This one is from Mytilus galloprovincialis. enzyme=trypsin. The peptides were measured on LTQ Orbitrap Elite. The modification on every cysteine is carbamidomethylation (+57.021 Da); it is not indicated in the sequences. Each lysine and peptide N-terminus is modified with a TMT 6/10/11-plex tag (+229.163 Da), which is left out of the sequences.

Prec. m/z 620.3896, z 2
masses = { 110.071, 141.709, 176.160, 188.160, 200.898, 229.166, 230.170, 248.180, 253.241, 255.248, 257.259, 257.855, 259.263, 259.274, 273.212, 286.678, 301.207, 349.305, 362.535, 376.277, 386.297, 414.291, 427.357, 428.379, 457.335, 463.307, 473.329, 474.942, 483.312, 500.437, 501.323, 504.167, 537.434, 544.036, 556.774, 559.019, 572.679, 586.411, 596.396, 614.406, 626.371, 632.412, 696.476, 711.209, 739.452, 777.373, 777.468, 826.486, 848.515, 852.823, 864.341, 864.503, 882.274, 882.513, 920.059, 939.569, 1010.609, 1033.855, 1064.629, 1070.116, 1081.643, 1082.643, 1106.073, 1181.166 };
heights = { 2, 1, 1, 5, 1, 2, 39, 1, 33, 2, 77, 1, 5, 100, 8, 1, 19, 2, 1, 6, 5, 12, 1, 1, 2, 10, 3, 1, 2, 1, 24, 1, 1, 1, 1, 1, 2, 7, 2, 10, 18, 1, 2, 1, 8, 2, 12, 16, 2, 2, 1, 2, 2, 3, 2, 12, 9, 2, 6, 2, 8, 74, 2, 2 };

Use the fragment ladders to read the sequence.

Neutral precursor mass: 1238.765 Da, from m/z 620.3896 at charge 2+.

y-ion ladder, read starting at the C-terminus, from H2O plus a proton (19.018):
y1 376.277: +357.259 = K(+229.16)
y2 463.307: +87.030 = S
y3 626.371: +163.064 = Y
y4 739.452: +113.081 = L/I
y5 826.486: +87.034 = S
y6 939.569: +113.083 = L/I
How far from the last y ion to MH+? 300.20 = A with the terminal +229.16

The b series is read from the N-terminus and starts from a proton (1.007):
b1 301.207: +300.200 = A with the terminal +229.16
b2 414.291: +113.084 = L/I
b3 501.323: +87.032 = S
b4 614.406: +113.083 = L/I
b5 777.468: +163.062 = Y
b6 864.503: +87.035 = S
Going from the last b ion to the whole peptide (MH+ minus water): 357.26 = K(+229.16)

The match is the peptide ALSIYSK. Its calculated mass is 1238.764 Da. Telling L from I takes more than these masses.

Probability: 95%
Annotated peaks: 230.170 cleaved tag, 273.212 a(1), 301.207 b(1), 376.277 y(1), 386.297 a(2), 414.291 b(2), 463.307 y(2), 473.329 a(3), 483.312 b(3)-H2O, 501.323 b(3), 586.411 a(4), 596.396 b(4)-H2O, 614.406 b(4), 626.371 y(3), 739.452 y(4), 777.468 b(5), 826.486 y(5), 864.503 b(6), 939.569 y(6)